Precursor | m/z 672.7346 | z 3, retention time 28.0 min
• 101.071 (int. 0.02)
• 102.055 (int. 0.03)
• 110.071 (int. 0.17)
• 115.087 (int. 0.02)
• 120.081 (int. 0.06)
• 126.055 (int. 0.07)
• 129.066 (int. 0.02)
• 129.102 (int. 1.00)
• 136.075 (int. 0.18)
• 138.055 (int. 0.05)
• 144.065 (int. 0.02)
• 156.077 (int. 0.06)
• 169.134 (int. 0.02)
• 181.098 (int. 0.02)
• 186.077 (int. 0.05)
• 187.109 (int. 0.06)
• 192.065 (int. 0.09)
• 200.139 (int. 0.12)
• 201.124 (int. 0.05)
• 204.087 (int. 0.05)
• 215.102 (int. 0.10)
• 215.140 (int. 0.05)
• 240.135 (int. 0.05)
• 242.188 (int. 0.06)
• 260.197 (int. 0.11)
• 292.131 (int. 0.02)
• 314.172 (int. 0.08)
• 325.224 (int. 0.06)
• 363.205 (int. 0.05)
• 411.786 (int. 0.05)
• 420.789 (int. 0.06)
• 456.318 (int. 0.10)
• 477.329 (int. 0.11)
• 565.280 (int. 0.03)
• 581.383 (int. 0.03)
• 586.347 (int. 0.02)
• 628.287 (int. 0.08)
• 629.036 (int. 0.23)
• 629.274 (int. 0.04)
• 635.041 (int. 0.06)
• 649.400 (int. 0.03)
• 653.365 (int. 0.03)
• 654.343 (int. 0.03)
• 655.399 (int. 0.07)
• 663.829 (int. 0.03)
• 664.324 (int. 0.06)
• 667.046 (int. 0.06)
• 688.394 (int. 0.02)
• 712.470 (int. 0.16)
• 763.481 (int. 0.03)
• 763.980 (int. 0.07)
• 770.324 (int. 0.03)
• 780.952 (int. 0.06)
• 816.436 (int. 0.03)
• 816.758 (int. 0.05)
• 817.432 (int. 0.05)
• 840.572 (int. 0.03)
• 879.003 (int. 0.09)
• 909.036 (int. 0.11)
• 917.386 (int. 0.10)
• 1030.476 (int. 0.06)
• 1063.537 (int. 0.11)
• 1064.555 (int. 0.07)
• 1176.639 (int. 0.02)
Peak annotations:
| m/z | ion |
|---|---|
| 260.20 | y_2 |
| 456.32 | y_4 |
| 712.47 | y_7 |
| 840.57 | y_8 |
| 420.79 | y_8++ |
| 477.33 | y_9++ |
| 763.48 | y_14++ |
| 909.04 | y_16++ |
| 200.14 | b_2 |
| 363.21 | b_3 |
| 1063.54 | b_9 |
| 1176.64 | b_10 |
| 688.39 | b_12++ |
| 780.95 | b_14++ |
| 879.00 | b_16++ |
| 242.19 | y_2-H2O |
| 667.05 | precursor-NH3+++ |
| 325.22 | int KPV |
| 101.07 | immonium Q |
| 102.06 | immonium E |
| 136.08 | immonium Y |
What it could be:
  AKYQKELSDLKAGKPVKI (confidence 99%)
Molecular formula: C92H158N24O26
Precursor error: +2.0 ppm
Neutral mass: 2015.182 Da
Order not shown by the fragments: A1-K2, K5-D9, G13-K14, P15-V16, K17-I18

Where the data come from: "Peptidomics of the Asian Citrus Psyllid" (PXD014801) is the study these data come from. Taxon: Diaphorina citri. No protease digestion was performed before the peptides were measured. Analysis was carried out on Orbitrap Fusion Lumos.